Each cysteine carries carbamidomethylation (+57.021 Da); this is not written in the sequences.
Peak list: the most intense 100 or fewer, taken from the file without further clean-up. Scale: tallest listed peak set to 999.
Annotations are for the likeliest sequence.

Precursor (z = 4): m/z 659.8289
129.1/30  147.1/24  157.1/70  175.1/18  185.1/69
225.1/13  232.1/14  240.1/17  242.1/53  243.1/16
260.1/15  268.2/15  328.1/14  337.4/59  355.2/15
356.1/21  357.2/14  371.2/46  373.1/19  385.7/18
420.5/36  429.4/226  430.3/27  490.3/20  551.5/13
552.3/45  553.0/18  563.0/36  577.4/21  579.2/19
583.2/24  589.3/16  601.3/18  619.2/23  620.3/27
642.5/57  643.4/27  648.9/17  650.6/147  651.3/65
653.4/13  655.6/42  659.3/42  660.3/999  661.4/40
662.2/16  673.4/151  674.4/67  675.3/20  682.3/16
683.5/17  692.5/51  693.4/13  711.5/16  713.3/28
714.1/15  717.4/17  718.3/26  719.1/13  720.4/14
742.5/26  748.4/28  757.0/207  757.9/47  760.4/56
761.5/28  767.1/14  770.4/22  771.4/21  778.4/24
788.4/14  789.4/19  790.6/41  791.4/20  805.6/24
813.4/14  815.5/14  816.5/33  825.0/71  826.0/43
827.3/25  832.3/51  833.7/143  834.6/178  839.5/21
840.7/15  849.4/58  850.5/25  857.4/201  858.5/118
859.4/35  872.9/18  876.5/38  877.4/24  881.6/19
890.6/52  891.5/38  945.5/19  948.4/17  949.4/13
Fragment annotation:
129.1: y1-H2O
147.1: y1
157.1: a2
185.1: b2
242.1: b3
337.4: y6++
429.4: y8++
601.3: b7
650.6: y18+++
655.6: parent-H2O++++
673.4: y6
674.4: y6 isotope
692.5: b14++
757.0: b15++
760.4: y7
761.5: y7 isotope
805.6: b16++
832.3: b10
833.7: b17++
839.5: y8-H2O
840.7: y8-H2O isotope
857.4: y8
858.5: y8 isotope
890.6: b18++
Candidate: SPGSGSQSSGWHEVEPGLPSPSTLKK (confidence 98%)
Elemental formula: C114H178N32O40 | Calculated mass: 2635.2878 Da | Matched intensity: 39% | Backbone bonds with an ion: 13 of 25 | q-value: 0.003 | Protein's organism: Mus musculus | Neutral mass: 2635.286 Da | Order taken from the database: S1-P2, S4-Q7, S9-G10, W11-V14, P21-K25

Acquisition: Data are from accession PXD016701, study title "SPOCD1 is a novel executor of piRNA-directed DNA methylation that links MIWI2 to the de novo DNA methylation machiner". Taxonomy: Mus musculus. Experimental condition: material: foetal testis; time: embryonic day 16.5; genotype: Spocd1 HA-tagged (Spocd1HA/+); treatment: benzonase; extract: anti-HA immunoprecipitation. Protease for the digest: trypsin. Fragmentation by HCD; spectra measured on Orbitrap Fusion Lumos. Fragment m/z values are accurate only to about 0.5.